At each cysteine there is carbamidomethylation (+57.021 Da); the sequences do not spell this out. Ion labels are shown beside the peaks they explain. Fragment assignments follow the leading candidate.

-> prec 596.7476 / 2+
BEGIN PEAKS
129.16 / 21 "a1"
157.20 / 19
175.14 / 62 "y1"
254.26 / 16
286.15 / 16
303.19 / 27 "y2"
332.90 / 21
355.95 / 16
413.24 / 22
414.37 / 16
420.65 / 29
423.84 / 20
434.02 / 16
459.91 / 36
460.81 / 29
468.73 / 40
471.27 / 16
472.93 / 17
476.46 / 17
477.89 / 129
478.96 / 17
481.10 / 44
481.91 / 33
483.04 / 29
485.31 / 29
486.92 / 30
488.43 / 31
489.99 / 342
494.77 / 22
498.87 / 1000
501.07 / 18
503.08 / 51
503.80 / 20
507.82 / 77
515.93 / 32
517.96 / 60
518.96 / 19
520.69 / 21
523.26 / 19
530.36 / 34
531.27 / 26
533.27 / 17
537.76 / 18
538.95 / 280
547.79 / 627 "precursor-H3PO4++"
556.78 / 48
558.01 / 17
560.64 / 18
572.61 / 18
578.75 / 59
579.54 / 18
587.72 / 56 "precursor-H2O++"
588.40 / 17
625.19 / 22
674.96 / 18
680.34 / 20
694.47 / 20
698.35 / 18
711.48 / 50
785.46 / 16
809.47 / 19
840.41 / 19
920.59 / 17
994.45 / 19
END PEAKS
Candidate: RQSGS[+79.9663]IT[+79.9663]QR
Estimated probability: 40%
Alternatives: RQS[+79.9663]GSIT[+79.9663]QR (prob. 35%); RQS[+79.9663]GS[+79.9663]ITQR (prob. 20%)
The fragments leave the site open.

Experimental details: The sample was obtained from Homo sapiens. Sample conditions: material: fresh frozen brain tissue; clinical group: glioblastoma multiforme. MS used: Orbitrap Fusion Lumos. MS2 resolution: low (0.5 m/z tolerance).